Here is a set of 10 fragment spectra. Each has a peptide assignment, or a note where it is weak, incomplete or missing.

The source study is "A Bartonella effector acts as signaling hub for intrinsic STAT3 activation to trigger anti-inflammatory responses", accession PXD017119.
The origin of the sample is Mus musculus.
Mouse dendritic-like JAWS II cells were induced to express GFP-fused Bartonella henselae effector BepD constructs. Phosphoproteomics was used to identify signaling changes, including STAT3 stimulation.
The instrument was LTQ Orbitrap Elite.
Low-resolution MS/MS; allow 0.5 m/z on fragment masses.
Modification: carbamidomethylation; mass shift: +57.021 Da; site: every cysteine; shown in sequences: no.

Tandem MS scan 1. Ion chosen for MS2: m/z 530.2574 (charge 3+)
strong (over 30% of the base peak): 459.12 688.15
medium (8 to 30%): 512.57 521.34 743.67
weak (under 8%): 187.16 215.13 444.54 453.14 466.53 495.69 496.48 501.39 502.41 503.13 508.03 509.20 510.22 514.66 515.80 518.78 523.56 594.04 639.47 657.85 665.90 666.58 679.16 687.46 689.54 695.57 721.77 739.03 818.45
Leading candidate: LVQM(ox)SICSS(ph)LARK
Confidence: 0.40
Lower-ranked matches: LVQM(ox)SICS(ph)SLARK - 0.30; LVQM(ox)S(ph)ICSSLARK - 0.25
These differ only in where the modification sits.
Protein match: 3'(2'),5'-bisphosphate nucleotidase 1 (Bpnt1, Q9Z0S1); Taxon: Mus musculus
Peak identities for the leading candidate:
- b(8)-H2O++ or y(8)-H3PO4++, 459.12

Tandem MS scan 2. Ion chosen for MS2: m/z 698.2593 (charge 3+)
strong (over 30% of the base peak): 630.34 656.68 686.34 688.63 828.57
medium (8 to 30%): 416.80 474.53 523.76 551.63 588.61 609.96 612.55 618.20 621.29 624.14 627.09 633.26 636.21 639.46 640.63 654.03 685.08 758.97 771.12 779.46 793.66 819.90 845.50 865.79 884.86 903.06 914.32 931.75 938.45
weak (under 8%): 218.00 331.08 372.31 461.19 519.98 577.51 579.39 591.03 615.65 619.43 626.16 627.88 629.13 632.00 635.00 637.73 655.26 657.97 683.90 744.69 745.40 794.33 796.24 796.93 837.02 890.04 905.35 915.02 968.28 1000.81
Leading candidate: S(ph)PDKNNTINS(ph)TQKTGT(ph)M(ox)
Confidence: 0.55
Lower-ranked matches: S(ph)PDKNNTINST(ph)QKTGT(ph)M(ox) - 0.15; S(ph)PDKNNT(ph)INSTQKTGT(ph)M(ox) - 0.15; S(ph)PDKNNTINS(ph)TQKT(ph)GTM(ox) - 0.05
These differ only in where the modification sits.
Peak identities for the leading candidate:
- y(11)-H3PO4++, 630.34
- y(5), 633.26
- y(13)++, 793.66
- b(14)-H3PO4++, 796.24
- b(14)++, 845.50

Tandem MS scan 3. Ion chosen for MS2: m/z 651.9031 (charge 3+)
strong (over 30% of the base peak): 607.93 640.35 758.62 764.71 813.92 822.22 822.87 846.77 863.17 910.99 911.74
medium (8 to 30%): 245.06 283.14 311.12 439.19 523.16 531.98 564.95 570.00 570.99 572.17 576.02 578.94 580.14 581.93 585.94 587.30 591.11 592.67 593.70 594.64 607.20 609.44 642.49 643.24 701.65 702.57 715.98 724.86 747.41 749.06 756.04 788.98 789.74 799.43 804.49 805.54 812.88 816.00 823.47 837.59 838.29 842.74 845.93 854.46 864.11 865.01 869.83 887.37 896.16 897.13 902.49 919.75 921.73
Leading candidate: KT(ph)QDDFCS(ph)PEHSTEL
Confidence: 0.85
Protein match: Denticleless protein homolog (Dtl, Q3TLR7); Taxon: Mus musculus
Peak identities:
- b(7)-H3PO4++, 439.19
- y(12)++, 758.62
- y(13)++, 822.87
- b(14)-H3PO4++, 863.17
- b(14)++, 911.74

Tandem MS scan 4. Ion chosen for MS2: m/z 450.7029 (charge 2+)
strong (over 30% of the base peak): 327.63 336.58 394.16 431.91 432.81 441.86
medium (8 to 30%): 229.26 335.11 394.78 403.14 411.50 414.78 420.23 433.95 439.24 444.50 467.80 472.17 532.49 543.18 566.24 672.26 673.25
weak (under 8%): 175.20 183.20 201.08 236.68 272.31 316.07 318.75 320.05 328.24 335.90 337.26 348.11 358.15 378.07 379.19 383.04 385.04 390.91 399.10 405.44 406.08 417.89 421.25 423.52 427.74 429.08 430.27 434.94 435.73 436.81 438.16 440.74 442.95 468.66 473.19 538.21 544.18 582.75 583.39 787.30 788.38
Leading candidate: LDEAHCR
Confidence: 0.99
Protein match: Unconventional myosin-Ig (Myo1g, Q5SUA5); Taxon: Mus musculus
Peak identities:
- y(1), 175.20
- a(2), 201.08
- b(2), 229.26
- y(5)-H2O++, 327.63
- y(2), 335.11
- y(5)++, 336.58
- b(3), 358.15
- y(6)++, 394.16
- b(4), 429.08
- parent-H2O++, 441.86
- y(3), 472.17
- y(3) isotope, 473.19
- a(5), 538.21
- y(4), 543.18
- y(4) isotope, 544.18
- b(5), 566.24
- y(5), 672.26
- y(5) isotope, 673.25
- y(6), 787.30

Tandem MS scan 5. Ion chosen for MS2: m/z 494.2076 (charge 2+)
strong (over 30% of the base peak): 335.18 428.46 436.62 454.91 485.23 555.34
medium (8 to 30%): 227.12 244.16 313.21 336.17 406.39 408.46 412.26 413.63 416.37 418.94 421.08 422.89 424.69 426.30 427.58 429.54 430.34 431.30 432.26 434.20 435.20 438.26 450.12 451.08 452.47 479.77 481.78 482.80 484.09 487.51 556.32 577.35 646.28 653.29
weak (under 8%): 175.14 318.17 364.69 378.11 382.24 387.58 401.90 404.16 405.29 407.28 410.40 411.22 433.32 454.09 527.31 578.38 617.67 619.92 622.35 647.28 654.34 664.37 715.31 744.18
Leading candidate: SRS(ph)LECR
Confidence: 0.95
Protein match: EH domain-binding protein 1 (Ehbp1, Q69ZW3); Taxon: Mus musculus
Peak identities:
- y(1), 175.14
- b(2)-NH3, 227.12
- b(2), 244.16
- b(3)-H3PO4, 313.21
- y(2), 335.18
- y(6)-H3PO4++, 401.90
- b(3), 411.22
- b(4)-H3PO4, 426.30
- parent-H2O++, 485.23
- b(5)-H3PO4, 555.34
- b(5)-H3PO4 isotope, 556.32
- y(4), 577.35
- y(4) isotope, 578.38
- y(5)-H3PO4, 646.28
- y(5)-H3PO4 isotope, 647.28
- b(5), 653.29
- b(5) isotope, 654.34
- b(6)-H3PO4, 715.31
- y(5), 744.18

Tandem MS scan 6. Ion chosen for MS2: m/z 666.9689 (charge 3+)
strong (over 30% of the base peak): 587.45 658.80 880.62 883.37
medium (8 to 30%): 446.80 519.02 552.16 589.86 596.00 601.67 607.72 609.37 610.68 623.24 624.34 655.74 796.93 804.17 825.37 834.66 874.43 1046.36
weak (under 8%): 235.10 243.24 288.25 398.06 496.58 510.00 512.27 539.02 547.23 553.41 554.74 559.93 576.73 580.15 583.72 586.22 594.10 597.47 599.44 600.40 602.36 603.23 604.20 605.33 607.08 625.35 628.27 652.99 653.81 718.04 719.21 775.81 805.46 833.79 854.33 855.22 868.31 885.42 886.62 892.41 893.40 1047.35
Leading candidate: SM(ox)GTGDSAGVEVPSS(ph)PLRR
Confidence: 0.80
Lower-ranked matches: SM(ox)GTGDSAGVEVPS(ph)SPLRR - 0.15
These differ only in where the modification sits.
Protein match: Zinc finger C3HC-type protein 1 (Zc3hc1, Q80YV2); Taxon: Mus musculus
Peak identities for the leading candidate:
- b(2), 235.10
- y(7)++, 446.80
- b(6)-H2O, 547.23
- y(11)-H3PO4++, 589.86
- y(10)++, 610.68
- y(13)++, 718.04
- y(15)++, 804.17
- y(16)-H3PO4++, 805.46
- y(17)++, 883.37
- y(7), 892.41

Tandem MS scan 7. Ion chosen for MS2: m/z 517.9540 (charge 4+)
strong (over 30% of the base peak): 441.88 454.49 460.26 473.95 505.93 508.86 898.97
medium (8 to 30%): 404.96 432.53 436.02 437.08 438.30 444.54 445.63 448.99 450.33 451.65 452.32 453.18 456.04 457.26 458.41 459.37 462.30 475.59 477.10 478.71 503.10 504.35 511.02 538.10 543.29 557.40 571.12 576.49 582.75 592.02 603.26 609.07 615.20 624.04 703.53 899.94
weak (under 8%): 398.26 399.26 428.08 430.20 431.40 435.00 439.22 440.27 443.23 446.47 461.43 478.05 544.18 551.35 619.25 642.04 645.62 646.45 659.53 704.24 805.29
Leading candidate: not identified

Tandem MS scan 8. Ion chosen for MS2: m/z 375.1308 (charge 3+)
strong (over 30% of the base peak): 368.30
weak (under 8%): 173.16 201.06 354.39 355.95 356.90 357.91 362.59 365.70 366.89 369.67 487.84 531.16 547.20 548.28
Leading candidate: unidentified

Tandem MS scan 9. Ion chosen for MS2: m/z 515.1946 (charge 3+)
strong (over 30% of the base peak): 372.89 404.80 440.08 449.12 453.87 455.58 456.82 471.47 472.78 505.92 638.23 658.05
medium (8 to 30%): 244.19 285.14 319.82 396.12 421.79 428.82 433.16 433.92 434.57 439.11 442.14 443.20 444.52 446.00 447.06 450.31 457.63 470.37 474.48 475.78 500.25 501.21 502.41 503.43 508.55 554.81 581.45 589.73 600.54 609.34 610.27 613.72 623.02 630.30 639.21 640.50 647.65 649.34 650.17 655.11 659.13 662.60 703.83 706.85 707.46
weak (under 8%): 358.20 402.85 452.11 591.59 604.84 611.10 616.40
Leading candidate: HFSEHPS(ph)M(ox)SNM(ox)K
Confidence: 0.60
Lower-ranked matches: HFSEHPSM(ox)S(ph)NM(ox)K - 0.35
These differ only in where the modification sits.
Protein match: 17S U2 SnRNP complex component HTATSF1 (Htatsf1, Q8BGC0); Taxon: Mus musculus
Peak identities for the leading candidate:
- b(2), 285.14
- b(5)++, 319.82
- b(7)-H3PO4++, 402.85
- y(7)-H3PO4++ or y(6)++, 404.80
- b(7)++, 452.11
- y(7)++, 453.87
- b(4), 501.21
- y(10)++, 630.30
- b(5), 638.23
- b(5) isotope, 639.21
- y(11)++, 703.83

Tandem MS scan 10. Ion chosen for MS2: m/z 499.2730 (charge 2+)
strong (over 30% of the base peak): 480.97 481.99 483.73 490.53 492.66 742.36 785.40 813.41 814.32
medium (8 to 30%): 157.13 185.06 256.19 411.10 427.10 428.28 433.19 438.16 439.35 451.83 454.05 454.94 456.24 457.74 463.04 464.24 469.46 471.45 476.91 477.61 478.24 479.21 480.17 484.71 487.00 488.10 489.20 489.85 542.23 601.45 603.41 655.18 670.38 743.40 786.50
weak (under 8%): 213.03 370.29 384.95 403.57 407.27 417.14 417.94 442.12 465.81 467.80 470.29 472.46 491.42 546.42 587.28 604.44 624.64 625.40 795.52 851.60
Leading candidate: no reliable match